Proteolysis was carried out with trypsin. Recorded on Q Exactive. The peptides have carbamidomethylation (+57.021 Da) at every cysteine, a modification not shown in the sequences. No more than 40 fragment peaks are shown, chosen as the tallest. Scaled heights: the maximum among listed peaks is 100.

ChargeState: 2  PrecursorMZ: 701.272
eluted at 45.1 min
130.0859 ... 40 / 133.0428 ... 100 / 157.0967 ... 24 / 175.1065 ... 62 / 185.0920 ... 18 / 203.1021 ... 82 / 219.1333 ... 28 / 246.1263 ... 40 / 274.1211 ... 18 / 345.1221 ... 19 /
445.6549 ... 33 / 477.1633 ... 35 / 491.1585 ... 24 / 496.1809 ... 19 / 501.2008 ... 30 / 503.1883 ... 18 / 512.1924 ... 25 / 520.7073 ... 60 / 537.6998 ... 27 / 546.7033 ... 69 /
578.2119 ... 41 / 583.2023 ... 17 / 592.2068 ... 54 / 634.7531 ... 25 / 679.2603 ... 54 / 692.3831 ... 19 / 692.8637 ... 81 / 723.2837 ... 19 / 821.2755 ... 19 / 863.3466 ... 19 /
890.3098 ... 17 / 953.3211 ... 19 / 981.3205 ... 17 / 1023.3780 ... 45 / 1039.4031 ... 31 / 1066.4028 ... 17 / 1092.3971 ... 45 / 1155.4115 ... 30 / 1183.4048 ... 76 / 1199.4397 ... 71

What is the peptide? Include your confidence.
  TTCCRPSCCIS | 0.99

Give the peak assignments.
133.0428 is immonium C(cam), 175.1065 is a2, 185.0920 is b2-H2O, 203.1021 is b2, 219.1333 is y2, 246.1263 is internal-CI-CO, 274.1211 is internal-CI, 345.1221 is b3-H2O, 503.1883 is b8-H2O²⁺, 512.1924 is b8²⁺, 578.2119 is internal-TCCR, 583.2023 is b9-H2O²⁺, 592.2068 is b9²⁺, 679.2603 is b5, 723.2837 is y6, 863.3466 is b7, 1023.3780 is b8, 1039.4031 is y8, 1155.4115 is a9, 1183.4048 is b9, 1199.4397 is y9

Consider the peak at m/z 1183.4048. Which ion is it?
mz=1183.4048; ion=b9; description=the first 9 residues (TTCCRPSCC), charge 1+

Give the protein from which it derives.
Keratin-associated protein 4-3 (KRTAP4-3, Q9BYR4, Homo sapiens), residues 37 to 47.

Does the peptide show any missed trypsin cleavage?
The peptide contains none.

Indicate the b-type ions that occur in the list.
b2, b5, b7, b8 and b9.